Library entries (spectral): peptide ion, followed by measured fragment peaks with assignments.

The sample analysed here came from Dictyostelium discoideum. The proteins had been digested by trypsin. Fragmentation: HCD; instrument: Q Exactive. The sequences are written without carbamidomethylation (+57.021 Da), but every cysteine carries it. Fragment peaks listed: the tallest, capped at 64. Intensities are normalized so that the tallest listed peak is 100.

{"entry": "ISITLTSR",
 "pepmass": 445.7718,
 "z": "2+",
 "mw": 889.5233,
 "mz_array": [69.071, 70.066, 73.048, 86.097, 91.058, 149.046, 167.056, 173.129, 175.119, 187.145, 201.124, 213.769, 215.140, 223.065, 224.128, 225.044, 245.123, 341.018, 359.030, 363.200, 476.283, 577.333, 690.418, 777.446],
 "intensity_array": [3, 1, 13, 100, 6, 6, 7, 16, 5, 3, 13, 2, 2, 2, 2, 6, 1, 5, 33, 6, 9, 24, 11, 16],
 "assignment": ["", "", "", "immonium L/I", "", "", "", "a2", "y1", "int IT-28", "b2", "", "int IT", "", "", "", "y2-17", "", "", "y3", "y4", "y5", "y6", "y7"]}
Confidence in the match: confident

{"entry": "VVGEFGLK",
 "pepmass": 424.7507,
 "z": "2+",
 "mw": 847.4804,
 "mz_array": [72.082, 84.082, 86.097, 120.081, 129.103, 130.087, 147.113, 159.077, 171.150, 171.165, 187.072, 199.145, 242.187, 255.134, 260.198, 317.220, 334.142, 363.169, 391.162, 464.288, 476.250, 650.352, 749.418],
 "intensity_array": [100, 4, 5, 7, 7, 3, 8, 1, 44, 2, 1, 7, 1, 1, 2, 8, 2, 1, 7, 9, 3, 21, 7],
 "assignment": ["immonium V", "immonium K-17", "immonium L/I", "immonium F", "y1-18", "y1-17", "y1", "int GE-28", "a2", "", "int GE", "b2", "y2-18", "", "y2", "y3", "int GEF", "", "int GEFG", "y4", "", "y6", "y7"]}
Confidence in the match: confident

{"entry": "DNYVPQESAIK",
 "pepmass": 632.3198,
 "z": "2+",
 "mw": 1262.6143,
 "mz_array": [88.040, 91.055, 110.072, 115.087, 119.050, 129.103, 130.087, 136.076, 143.118, 147.113, 171.113, 185.057, 195.041, 195.088, 202.083, 207.113, 212.066, 213.052, 218.151, 226.119, 230.078, 235.109, 235.146, 242.151, 285.135, 294.156, 305.184, 306.146, 306.180, 330.110, 342.157, 348.120, 355.161, 365.147, 376.115, 377.220, 386.714, 393.142, 404.251, 405.214, 418.269, 429.751, 447.190, 461.273, 479.784, 495.223, 513.233, 514.798, 515.299, 547.311, 550.817, 554.311, 598.332, 626.315, 745.401, 772.422, 780.335, 851.365, 858.484, 871.495, 872.484, 957.556, 1028.595, 1029.580],
 "intensity_array": [6, 4, 7, 2, 2, 8, 8, 89, 9, 10, 6, 7, 2, 5, 9, 38, 6, 7, 2, 12, 100, 54, 5, 5, 7, 4, 8, 44, 3, 3, 2, 4, 12, 7, 3, 12, 7, 30, 2, 5, 8, 4, 4, 20, 2, 7, 12, 5, 6, 5, 2, 2, 23, 7, 24, 68, 3, 5, 25, 9, 4, 10, 11, 9],
 "assignment": ["a1", "", "", "", "", "y1-18", "y1-17", "immonium Y", "", "y1", "", "", "", "", "a2", "", "b2-18", "b2-17", "", "int PQ", "b2", "", "", "", "", "", "", "", "", "", "", "", "int PQE", "a3", "b3-17", "", "y7(2+)", "b3", "", "", "y4", "", "", "", "", "", "int PQESA", "", "", "y5", "", "", "", "int PQESAI", "", "y7", "", "", "", "y8", "", "", "", ""]}
Confidence in the match: confident